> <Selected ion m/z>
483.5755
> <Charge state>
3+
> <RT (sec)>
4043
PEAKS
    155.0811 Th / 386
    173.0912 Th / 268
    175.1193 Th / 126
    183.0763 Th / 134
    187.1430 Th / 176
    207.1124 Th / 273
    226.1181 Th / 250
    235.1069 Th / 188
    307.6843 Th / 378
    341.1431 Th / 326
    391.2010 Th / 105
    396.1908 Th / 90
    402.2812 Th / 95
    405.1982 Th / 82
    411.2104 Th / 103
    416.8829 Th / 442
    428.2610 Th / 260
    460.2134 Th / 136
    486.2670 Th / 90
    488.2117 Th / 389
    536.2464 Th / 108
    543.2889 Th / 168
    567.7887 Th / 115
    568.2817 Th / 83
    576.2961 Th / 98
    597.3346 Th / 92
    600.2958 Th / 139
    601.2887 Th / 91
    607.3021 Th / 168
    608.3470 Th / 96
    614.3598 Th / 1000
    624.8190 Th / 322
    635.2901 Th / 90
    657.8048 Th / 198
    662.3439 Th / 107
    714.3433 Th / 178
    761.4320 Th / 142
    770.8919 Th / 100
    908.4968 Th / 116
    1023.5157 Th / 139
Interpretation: EAPQDFFPDRVK, probability 99%
PTMs: none; Intensity explained: 52%; Bonds covered: 7 of 11; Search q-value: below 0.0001; Neutral mass: 1447.705 Da; Order not fixed by the main ion series: E1-A2, P8-D9, R10-K12
Fragment assignments: 402.2812: y3, 614.3598: y5, 307.6843: y5²⁺, 761.4320: y6, 908.4968: y7, 1023.5157: y8, 576.2961: y9²⁺, 624.8190: y10²⁺, 416.8829: y10³⁺, 597.3346: y5-NH3, 567.7887: y9-NH3²⁺, 183.0763: b2-H2O, 173.0912: a2, 341.1431: internal PQD, 488.2117: internal PQDF

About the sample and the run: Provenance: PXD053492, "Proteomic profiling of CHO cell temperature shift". Sample organism: Cricetulus griseus. Sample conditions: strain: CHO-K1 (monoclonal antibody producing); material: cells; medium: SFM-II; treatment: 37 °C (no shift). Cleavage enzyme: trypsin. Peptides were fragmented with HCD and the spectra were recorded on Orbitrap Eclipse.